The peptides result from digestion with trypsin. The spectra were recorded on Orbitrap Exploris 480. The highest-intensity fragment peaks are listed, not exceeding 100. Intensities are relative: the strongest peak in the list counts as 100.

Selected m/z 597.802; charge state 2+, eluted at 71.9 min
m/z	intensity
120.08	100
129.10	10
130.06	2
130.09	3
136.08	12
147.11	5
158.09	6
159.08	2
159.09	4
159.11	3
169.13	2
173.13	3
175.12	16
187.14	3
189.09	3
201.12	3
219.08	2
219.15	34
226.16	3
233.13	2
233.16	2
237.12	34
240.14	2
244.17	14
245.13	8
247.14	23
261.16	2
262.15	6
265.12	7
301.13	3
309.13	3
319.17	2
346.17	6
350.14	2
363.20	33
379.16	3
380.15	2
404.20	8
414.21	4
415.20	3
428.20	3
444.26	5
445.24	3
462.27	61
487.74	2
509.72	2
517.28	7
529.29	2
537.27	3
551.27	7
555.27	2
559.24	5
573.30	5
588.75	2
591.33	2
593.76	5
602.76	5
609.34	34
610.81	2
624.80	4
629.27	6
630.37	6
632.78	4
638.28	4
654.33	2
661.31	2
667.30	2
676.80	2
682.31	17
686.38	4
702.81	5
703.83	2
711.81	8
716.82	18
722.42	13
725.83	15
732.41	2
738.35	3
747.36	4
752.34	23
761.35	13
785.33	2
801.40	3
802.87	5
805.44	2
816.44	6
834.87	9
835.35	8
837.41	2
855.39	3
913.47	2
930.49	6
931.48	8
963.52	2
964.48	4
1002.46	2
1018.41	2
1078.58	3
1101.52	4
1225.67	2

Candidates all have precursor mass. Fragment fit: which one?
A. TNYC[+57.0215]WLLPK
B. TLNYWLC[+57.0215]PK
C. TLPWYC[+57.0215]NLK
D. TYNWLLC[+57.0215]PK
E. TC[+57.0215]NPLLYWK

D: TYNWLLC[+57.0215]PK. For the b and y ions, the match counts are 4 for A, 4 for B, 1 for C, 9 for D and 3 for E.

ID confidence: secure
Ion assignments:
m/z 237.12: a2
m/z 244.17: y2
m/z 136.08: immonium Y
m/z 129.10: y1-H2O
m/z 404.20: y3
m/z 265.12: b2
m/z 517.28: y4
m/z 630.37: y5
m/z 816.44: y6
m/z 930.49: y7
m/z 147.11: y1
m/z 159.09: immonium W
m/z 130.09: y1-NH3
m/z 379.16: b3
m/z 226.16: y2-H2O
m/z 913.47: y7-NH3